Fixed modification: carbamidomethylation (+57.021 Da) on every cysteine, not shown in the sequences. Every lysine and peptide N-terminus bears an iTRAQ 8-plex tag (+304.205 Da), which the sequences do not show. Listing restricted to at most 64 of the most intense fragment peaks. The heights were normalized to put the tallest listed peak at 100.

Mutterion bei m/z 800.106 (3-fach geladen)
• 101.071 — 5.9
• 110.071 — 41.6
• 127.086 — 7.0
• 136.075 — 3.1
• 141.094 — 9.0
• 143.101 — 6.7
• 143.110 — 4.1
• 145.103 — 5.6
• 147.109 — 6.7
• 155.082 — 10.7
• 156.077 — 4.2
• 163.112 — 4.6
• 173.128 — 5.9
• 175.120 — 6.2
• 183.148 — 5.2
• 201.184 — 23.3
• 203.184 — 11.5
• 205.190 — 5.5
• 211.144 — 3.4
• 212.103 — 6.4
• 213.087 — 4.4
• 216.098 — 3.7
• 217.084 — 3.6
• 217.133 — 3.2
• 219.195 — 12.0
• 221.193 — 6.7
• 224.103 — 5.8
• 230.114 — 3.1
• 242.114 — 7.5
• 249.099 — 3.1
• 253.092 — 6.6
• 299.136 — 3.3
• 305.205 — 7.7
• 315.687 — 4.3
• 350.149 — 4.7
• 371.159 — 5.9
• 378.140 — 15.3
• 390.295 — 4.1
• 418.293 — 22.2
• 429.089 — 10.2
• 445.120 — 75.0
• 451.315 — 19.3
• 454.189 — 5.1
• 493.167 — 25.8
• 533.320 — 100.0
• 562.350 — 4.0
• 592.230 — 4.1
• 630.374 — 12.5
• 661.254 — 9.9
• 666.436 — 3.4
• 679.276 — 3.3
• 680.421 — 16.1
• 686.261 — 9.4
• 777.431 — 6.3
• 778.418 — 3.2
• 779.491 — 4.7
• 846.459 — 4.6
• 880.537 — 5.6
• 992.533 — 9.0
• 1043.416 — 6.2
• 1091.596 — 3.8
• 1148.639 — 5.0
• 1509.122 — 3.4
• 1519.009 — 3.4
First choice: LDPFSQVGPGSETVTQK [almost certain]
Bonds covered: 10 of 16; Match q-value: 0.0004; Precursor neutral mass: 2397.296 Da
Peak identities:
• 101.071 — 5.9 immonium Q
• 110.071 — 41.6 unknown
• 127.086 — 7.0 unknown
• 136.075 — 3.1 unknown
• 141.094 — 9.0 unknown
• 143.101 — 6.7 unknown
• 143.110 — 4.1 unknown
• 145.103 — 5.6 unknown
• 147.109 — 6.7 unknown
• 155.082 — 10.7 unknown
• 156.077 — 4.2 unknown
• 163.112 — 4.6 unknown
• 173.128 — 5.9 unknown
• 175.120 — 6.2 unknown
• 183.148 — 5.2 unknown
• 201.184 — 23.3 unknown
• 203.184 — 11.5 unknown
• 205.190 — 5.5 unknown
• 211.144 — 3.4 unknown
• 212.103 — 6.4 int(GPG)
• 213.087 — 4.4 unknown
• 216.098 — 3.7 unknown
• 217.084 — 3.6 unknown
• 217.133 — 3.2 unknown
• 219.195 — 12.0 unknown
• 221.193 — 6.7 unknown
• 224.103 — 5.8 int(PGS-H2O)
• 230.114 — 3.1 unknown
• 242.114 — 7.5 int(PGS)
• 249.099 — 3.1 unknown
• 253.092 — 6.6 unknown
• 299.136 — 3.3 int(GPGS)
• 305.205 — 7.7 unknown
• 315.687 — 4.3 unknown
• 350.149 — 4.7 unknown
• 371.159 — 5.9 int(PGSE)
• 378.140 — 15.3 unknown
• 390.295 — 4.1 a1
• 418.293 — 22.2 b1
• 429.089 — 10.2 unknown
• 445.120 — 75.0 unknown
• 451.315 — 19.3 y1
• 454.189 — 5.1 unknown
• 493.167 — 25.8 unknown
• 533.320 — 100.0 b2
• 562.350 — 4.0 y2-NH3
• 592.230 — 4.1 unknown
• 630.374 — 12.5 b3
• 661.254 — 9.9 unknown
• 666.436 — 3.4 unknown
• 679.276 — 3.3 unknown
• 680.421 — 16.1 y3
• 686.261 — 9.4 unknown
• 777.431 — 6.3 b4
• 778.418 — 3.2 unknown
• 779.491 — 4.7 y4
• 846.459 — 4.6 b5-H2O
• 880.537 — 5.6 y5
• 992.533 — 9.0 b6
• 1043.416 — 6.2 unknown
• 1091.596 — 3.8 b7
• 1148.639 — 5.0 unknown
• 1509.122 — 3.4 unknown
• 1519.009 — 3.4 unknown

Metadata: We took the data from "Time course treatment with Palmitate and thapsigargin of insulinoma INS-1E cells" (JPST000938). In terms of species, the sample is from Rattus rattus. Digestion was done with trypsin. Instrument used: LTQ Orbitrap Velos. Fragmentation used: HCD.